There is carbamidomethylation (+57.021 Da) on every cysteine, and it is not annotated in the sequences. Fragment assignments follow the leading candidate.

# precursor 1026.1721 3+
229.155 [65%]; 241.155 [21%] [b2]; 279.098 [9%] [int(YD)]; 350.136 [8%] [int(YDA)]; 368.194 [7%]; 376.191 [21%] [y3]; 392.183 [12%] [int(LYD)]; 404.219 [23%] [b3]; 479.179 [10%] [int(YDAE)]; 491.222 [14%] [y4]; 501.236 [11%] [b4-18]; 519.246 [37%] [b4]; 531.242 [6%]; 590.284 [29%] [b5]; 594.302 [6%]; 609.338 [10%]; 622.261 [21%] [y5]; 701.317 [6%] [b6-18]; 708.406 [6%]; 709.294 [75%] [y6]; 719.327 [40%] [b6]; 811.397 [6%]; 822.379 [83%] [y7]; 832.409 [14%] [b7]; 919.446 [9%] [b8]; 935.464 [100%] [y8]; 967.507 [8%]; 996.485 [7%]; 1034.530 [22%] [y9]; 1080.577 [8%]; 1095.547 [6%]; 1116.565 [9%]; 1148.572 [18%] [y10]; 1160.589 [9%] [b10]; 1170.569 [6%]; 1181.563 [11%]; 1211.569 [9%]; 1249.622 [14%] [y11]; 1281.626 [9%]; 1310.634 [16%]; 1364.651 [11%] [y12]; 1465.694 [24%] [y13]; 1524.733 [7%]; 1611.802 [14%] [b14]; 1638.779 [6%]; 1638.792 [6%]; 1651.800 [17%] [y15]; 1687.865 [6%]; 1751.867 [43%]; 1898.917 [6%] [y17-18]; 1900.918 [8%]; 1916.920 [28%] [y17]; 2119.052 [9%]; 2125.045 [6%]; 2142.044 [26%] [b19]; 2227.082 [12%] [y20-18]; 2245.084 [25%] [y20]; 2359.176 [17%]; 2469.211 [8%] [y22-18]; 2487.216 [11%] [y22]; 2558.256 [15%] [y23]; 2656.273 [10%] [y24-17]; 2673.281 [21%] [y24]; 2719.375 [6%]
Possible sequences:
- (fo)-VLYDAEISQIHQSVTDTNVILSMDNSR [highly likely, 90%]
Modified residues: formylation on the N-terminus
Precursor mass error: +4.1 ppm
Cleavages seen: 20 of 26
Order not fixed by the main ion series: V1-L2, Q9-I10, H11-Q12, S13-V14, N25-R27

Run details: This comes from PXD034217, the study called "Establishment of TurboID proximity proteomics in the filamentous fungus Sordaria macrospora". The biological material was derived from Sordaria macrospora. Sample conditions: material: mycelium; medium: Sordaria Westergaard's medium with 50 nM biotin and 40 mg/L arginine; time: 4 days growth; treatment: biotin boost 10 µM, 30 min; extract: biotin affinity purification (Strep-Tactin). Digestion: trypsin. Data were collected on Q Exactive HF. Fragment peaks have been charge-reduced to 1+ wherever their charge could be determined.